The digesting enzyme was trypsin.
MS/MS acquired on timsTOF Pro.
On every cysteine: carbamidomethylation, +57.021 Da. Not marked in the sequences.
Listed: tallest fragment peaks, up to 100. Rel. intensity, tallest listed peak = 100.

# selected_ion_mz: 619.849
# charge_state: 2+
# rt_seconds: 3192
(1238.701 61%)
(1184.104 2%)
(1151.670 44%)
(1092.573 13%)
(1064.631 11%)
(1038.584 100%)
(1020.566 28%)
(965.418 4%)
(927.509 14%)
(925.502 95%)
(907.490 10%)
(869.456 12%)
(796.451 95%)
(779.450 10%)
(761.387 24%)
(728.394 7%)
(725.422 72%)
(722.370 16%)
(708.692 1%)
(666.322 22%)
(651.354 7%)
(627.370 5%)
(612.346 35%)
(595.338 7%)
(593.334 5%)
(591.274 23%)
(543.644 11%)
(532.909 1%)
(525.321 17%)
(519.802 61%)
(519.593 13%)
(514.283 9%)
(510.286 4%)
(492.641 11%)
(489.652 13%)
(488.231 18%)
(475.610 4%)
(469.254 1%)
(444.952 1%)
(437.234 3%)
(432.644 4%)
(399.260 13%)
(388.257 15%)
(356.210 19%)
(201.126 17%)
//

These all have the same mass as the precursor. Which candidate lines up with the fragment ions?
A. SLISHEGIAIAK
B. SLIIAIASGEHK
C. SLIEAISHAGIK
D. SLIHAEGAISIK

Answer C: SLIEAISHAGIK. For the b and y ions, the match counts are 5 for A, 5 for B, 11 for C and 6 for D.

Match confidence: very high, 99%
Peak annotations: 201.126 [b2], 388.257 [y4], 514.283 [b5], 519.802 [y10 2+], 525.321 [y5], 612.346 [y6], 627.370 [b6], 725.422 [y7], 779.450 [y8-NH3], 907.490 [y9-H2O], 925.502 [y9], 1020.566 [y10-H2O], 1038.584 [y10], 1151.670 [y11], 1238.701 [precursor]